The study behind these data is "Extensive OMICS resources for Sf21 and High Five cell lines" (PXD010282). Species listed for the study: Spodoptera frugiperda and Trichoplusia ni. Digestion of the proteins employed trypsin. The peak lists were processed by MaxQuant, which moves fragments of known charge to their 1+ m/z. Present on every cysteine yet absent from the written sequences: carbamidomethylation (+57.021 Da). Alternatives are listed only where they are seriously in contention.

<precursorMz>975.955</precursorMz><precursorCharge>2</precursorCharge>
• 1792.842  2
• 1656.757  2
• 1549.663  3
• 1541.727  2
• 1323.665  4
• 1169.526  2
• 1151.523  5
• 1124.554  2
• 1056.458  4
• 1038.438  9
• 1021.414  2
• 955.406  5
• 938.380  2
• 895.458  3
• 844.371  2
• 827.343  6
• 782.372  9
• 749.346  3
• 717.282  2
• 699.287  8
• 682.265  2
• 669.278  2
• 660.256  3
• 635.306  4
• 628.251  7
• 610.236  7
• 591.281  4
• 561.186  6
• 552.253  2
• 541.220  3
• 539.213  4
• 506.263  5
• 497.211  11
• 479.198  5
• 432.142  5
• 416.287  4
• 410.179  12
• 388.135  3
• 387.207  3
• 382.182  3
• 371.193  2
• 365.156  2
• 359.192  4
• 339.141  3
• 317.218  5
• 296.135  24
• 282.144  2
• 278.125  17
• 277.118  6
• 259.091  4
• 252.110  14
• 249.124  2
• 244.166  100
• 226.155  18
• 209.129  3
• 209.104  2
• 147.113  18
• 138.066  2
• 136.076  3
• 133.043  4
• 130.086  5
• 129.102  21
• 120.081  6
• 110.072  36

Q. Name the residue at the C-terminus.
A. Lysine (K)

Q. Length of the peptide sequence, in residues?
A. Residue count: 17.

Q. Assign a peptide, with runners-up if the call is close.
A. SAHNSMAQQTIFEFDPK
ID confidence: high, 99%
Next best: nothing close

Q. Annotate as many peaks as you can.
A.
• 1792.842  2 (y15)
• 1656.757  2 (?)
• 1549.663  3 (?)
• 1541.727  2 (y13)
• 1323.665  4 (y11)
• 1169.526  2 (b11)
• 1151.523  5 (b11-H2O)
• 1124.554  2 (y9)
• 1056.458  4 (b10)
• 1038.438  9 (b10-H2O)
• 1021.414  2 (?)
• 955.406  5 (b9)
• 938.380  2 (b9-NH3)
• 895.458  3 (y7)
• 844.371  2 (?)
• 827.343  6 (b8)
• 782.372  9 (y6)
• 749.346  3 (?)
• 717.282  2 (?)
• 699.287  8 (b7)
• 682.265  2 (b7-NH3)
• 669.278  2 (?)
• 660.256  3 (?)
• 635.306  4 (y5)
• 628.251  7 (b6)
• 610.236  7 (b6-H2O)
• 591.281  4 (?)
• 561.186  6 (?)
• 552.253  2 (?)
• 541.220  3 (?)
• 539.213  4 (int. FEFD)
• 506.263  5 (y4)
• 497.211  11 (b5)
• 479.198  5 (b5-H2O)
• 432.142  5 (?)
• 416.287  4 (?)
• 410.179  12 (b4)
• 388.135  3 (?)
• 387.207  3 (?)
• 382.182  3 (a4)
• 371.193  2 (?)
• 365.156  2 (?)
• 359.192  4 (y3)
• 339.141  3 (int. HNS)
• 317.218  5 (?)
• 296.135  24 (b3)
• 282.144  2 (?)
• 278.125  17 (b3-H2O)
• 277.118  6 (int. FE)
• 259.091  4 (?)
• 252.110  14 (int. HN)
• 249.124  2 (int. FE-CO)
• 244.166  100 (y2)
• 226.155  18 (y2-H2O)
• 209.129  3 (?)
• 209.104  2 (int. AH)
• 147.113  18 (y1)
• 138.066  2 (?)
• 136.076  3 (?)
• 133.043  4 (?)
• 130.086  5 (y1-NH3)
• 129.102  21 (y1-H2O)
• 120.081  6 (Imm-F)
• 110.072  36 (Imm-H)

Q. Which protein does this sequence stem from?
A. Ubiquitin carboxyl-terminal hydrolase (SFRICE_002402, A0A2H1VAA4, Spodoptera frugiperda), residues 137 to 153; the same sequence is also encoded elsewhere (other genes: 1).

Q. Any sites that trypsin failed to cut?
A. No, none.